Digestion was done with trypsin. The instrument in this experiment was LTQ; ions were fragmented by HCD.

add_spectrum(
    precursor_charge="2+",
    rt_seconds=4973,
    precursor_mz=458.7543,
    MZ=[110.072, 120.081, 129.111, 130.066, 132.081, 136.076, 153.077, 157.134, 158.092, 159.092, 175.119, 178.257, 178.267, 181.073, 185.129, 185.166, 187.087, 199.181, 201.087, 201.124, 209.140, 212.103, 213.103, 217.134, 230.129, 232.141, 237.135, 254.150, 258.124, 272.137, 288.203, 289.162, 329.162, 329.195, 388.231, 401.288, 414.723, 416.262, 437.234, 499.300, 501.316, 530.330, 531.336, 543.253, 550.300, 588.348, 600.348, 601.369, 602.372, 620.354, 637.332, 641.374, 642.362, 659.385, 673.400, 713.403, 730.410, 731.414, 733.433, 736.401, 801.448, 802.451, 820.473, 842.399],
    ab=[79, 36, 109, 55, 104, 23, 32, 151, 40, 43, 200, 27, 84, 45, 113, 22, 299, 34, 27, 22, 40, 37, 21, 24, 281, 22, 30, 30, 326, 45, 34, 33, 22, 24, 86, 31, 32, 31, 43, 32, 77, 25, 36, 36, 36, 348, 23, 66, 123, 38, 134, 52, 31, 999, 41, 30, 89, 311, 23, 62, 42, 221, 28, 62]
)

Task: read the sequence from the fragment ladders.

The precursor's neutral mass is 915.494 Da, given m/z 458.7543 and charge 2+.

Reading the y ions from the C-terminus, with water plus a proton (19.018) as the start:
y1 175.119: +156.101 = R
y2 289.162: +114.043 = N
y3 388.231: +99.069 = V
y4 501.316: +113.085 = L/I
y5 588.348: +87.032 = S
y6 659.385: +71.037 = A
Subtract the last y ion from the whole peptide (MH+): 257.12 = possibly A + W, or E + Q

b ladder as read from the N-terminus, with a proton (1.007) as the base:
b2 258.124: +257.117 = possibly A + W, or E + Q
b3 329.162: +71.038 = A

Together the steps give <257.117>ASLVNR, with each open stretch written as its mass. L = Leu or Ile.

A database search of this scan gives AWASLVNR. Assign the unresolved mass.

AW accounts for the 257.117 gap (calc. 257.116).
Calculated mass 915.493 Da; observed 915.494 Da.

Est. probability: 0.99
Explained peaks: 659.39: y6, 588.35: y5, 258.12: b2, 230.13: a2, 175.12: y1, 388.23: y3, 501.32: y4, 641.37: y6-H2O, 272.14: y2-NH3, 159.09: Imm-W, 158.09: y1-NH3, 289.16: y2, 414.72: y7-NH3²⁺, 642.36: y6-NH3, 201.12: int. SL, 329.16: b3